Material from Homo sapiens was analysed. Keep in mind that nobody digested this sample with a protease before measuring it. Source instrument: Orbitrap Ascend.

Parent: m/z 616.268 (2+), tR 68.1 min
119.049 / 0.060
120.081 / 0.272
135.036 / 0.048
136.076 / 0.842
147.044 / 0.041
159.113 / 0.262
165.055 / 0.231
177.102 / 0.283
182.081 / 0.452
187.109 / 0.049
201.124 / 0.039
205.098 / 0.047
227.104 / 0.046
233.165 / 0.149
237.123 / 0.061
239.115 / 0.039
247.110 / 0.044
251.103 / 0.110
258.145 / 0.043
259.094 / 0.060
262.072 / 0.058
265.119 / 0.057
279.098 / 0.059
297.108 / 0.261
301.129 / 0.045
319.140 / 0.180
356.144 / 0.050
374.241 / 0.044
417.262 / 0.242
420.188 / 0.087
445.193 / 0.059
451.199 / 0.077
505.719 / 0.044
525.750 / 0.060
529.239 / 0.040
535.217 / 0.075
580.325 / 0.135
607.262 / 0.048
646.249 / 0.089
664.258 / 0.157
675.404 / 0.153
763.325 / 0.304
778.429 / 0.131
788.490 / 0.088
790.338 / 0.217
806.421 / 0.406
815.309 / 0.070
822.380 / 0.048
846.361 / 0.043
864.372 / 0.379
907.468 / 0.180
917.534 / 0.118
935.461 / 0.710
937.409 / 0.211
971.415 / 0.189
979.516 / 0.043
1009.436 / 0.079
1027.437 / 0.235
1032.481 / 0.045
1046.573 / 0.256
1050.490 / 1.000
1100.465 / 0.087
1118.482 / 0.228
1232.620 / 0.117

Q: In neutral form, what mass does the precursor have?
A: Neutral mass: 1230.521 Da; formula: (m/z − 1.00728) × 2.

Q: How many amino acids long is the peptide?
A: Number of residues: 10.

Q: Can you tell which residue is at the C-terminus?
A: Tyrosine (Y)

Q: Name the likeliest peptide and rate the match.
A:
* GFYTVEDTHY | very strong, 99%

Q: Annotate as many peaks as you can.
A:
* 120.081 = F immonium
* 136.076 = Y immonium
* 177.102 = a2
* 182.081 = y1
* 205.098 = b2
* 301.129 = y2-H2O
* 319.140 = y2
* 420.188 = y3
* 445.193 = internal TVED
* 451.199 = b4-H2O
* 535.217 = y4
* 607.262 = precursor-H2O++
* 646.249 = y5-H2O
* 664.258 = y5
* 763.325 = y6
* 846.361 = y7-H2O
* 864.372 = y7
* 1009.436 = y8-H2O
* 1027.437 = y8
Likely co-fragmented peptide: IFRYPEEDY [z=2] - y2 297.108, b3 417.262, b4 580.325, b6 806.421, y6 815.309, b7 935.461, y7 971.415, b8 1050.490, y8 1118.482